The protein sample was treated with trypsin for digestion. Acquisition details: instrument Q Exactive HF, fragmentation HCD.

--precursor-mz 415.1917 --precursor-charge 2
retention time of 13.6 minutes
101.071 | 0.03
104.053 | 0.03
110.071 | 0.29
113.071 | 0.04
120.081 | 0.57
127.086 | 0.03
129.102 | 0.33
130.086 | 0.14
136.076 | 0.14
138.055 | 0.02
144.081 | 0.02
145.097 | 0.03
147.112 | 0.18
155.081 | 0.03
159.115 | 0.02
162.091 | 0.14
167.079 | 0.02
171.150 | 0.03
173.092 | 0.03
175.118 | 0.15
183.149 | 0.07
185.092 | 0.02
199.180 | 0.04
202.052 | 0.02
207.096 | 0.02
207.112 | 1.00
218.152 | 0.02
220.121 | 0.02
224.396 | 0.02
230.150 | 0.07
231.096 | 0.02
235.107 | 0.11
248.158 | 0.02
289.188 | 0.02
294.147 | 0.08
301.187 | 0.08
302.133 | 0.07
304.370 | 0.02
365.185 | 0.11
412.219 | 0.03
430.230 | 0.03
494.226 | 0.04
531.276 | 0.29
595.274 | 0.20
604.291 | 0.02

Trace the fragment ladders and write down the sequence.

A neutral mass of 828.369 Da follows from the precursor at m/z 415.1917 with charge 2+.

y ladder (C-terminus first), start = water + proton (19.018):
y1 147.112: +128.094 = K
y2 294.147: +147.035 = M(+15.99)
y3 365.185: +71.038 = A
y4 494.226: +129.041 = E
y5 595.274: +101.048 = T
End of the y ladder to MH+: 234.10 = a gap, perhaps A + Y, or F + S, or H + P

That gives <gap 234.10>TEAM[Oxidation]K; these steps do not settle the rest.

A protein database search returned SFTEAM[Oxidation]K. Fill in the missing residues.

Gap 234.10 -> SF (234.100)
Total: 828.369 Da calculated, 828.369 Da from the precursor.

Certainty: high
Peaks accounted for:
104.053,immonium M
120.081,immonium F
129.102,y1-18
130.086,y1-17
147.112,y1
207.112,a2
230.150,y2-64
231.096,int TE
235.107,b2
294.147,y2
301.187,y3-64
302.133,int TEA
365.185,y3
430.230,y4-64
494.226,y4
531.276,y5-64
595.274,y5